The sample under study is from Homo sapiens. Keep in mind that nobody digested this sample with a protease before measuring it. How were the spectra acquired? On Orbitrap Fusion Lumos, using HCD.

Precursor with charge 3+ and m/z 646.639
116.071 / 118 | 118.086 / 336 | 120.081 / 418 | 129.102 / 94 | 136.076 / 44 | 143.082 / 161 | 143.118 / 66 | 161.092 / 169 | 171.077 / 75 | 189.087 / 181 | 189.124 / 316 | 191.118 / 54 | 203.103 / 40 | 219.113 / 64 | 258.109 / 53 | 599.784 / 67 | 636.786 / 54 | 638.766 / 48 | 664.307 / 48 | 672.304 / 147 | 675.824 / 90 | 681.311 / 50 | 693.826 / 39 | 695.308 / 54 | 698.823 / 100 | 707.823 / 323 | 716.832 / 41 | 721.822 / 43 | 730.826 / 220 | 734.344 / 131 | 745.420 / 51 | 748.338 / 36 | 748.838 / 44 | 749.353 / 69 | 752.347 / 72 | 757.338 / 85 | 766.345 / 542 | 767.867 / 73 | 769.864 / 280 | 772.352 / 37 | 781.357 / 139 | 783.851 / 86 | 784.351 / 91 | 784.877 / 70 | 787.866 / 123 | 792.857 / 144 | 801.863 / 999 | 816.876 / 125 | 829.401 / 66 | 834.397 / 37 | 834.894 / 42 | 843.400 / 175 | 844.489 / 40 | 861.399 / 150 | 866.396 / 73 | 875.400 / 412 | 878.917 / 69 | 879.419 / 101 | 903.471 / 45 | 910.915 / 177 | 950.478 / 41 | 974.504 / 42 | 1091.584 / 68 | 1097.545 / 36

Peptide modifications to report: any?
Yes. The peptide carries the following: oxidation on M6.

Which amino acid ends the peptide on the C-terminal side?
Valine, i.e. V.

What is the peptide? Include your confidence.
STSETM[+15.9949]GHSADRLAAAFAV
Assignment confidence: firm
Close rivals: none close

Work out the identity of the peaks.
118.086 (y(1)); 189.124 (y(2)); 1091.584 (y(11)); 189.087 (b(2)); 638.766 (b(12)++); 695.308 (b(13)++); 730.826 (b(14)++); 766.345 (b(15)++); 801.863 (b(16)++); 875.400 (b(17)++); 910.915 (b(18)++); 171.077 (b(2)-H2O); 258.109 (b(3)-H2O); 721.822 (b(14)-H2O++); 757.338 (b(15)-H2O++); 792.857 (b(16)-H2O++); 866.396 (b(17)-H2O++); 161.092 (a(2)); 143.082 (AA internal); 191.118 (AF-CO internal); 219.113 (AF internal); 120.081 (Imm-F)

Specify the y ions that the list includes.
y1, y2 and y11.

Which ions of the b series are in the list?
b2, b12, b13, b14, b15, b16, b17 and b18.

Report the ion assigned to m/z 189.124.
Peak m/z 189.124 -> y(2): the last 2 residues (AV), charge 1+.